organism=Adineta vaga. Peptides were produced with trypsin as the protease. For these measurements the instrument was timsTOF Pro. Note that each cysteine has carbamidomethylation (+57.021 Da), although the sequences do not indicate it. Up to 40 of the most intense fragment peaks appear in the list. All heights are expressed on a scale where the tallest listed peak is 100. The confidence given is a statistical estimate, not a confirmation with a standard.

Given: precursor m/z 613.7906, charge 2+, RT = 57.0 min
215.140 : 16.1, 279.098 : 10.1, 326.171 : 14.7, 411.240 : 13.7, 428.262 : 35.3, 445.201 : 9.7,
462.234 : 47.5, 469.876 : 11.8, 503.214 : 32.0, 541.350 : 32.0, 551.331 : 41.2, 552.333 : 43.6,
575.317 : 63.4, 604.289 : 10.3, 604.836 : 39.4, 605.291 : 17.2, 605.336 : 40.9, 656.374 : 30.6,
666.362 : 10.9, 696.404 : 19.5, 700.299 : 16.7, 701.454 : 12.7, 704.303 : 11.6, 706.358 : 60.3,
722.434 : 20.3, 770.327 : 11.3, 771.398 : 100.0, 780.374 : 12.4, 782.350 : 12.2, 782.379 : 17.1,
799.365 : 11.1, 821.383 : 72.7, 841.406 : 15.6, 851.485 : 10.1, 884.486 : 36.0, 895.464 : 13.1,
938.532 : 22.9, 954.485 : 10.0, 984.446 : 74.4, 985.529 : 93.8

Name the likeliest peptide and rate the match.
EIYDMLTEGR, almost certain

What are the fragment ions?
462.234 → y4+
575.317 → y5+
706.358 → y6+
821.383 → y7+
984.446 → y8+
445.201 → y4-NH3+
503.214 → b4-H2O+
215.140 → a2+

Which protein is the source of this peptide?
Ras-related protein Rab-39B (EDS130_LOCUS4072, A0A813RT25, Adineta ricciae), residues 172 to 181; the same sequence is also encoded elsewhere (other genes: 1).

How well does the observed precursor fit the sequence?
The m/z should be 613.7897 in theory, so the error is +1.4 ppm.